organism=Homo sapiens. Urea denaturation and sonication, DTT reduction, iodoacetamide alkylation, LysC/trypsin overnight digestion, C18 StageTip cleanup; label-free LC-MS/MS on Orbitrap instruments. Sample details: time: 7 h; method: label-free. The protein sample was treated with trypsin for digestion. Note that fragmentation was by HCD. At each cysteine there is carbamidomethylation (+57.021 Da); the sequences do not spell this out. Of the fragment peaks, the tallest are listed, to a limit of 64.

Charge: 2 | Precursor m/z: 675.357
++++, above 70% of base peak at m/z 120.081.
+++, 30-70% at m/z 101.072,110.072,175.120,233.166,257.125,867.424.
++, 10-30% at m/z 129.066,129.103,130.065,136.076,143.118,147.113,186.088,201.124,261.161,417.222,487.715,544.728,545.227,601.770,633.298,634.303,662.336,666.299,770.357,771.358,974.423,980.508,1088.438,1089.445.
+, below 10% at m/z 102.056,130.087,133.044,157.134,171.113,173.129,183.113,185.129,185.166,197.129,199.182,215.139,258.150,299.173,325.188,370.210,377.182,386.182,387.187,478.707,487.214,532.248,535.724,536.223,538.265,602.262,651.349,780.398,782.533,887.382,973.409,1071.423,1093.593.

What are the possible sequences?
AGQLLSELFTN[+0.9840]R (prob. 0.95)

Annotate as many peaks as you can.
175.12	y1
538.27	y4
651.35	y5
780.40	y6
867.42	y7
980.51	y8
1093.59	y9
129.07	b2
257.13	b3
370.21	b4
101.07	a2
299.17	GQL internal
102.06	imm E
120.08	imm F

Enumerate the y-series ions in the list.
y1, y4, y5, y6, y7, y8 and y9.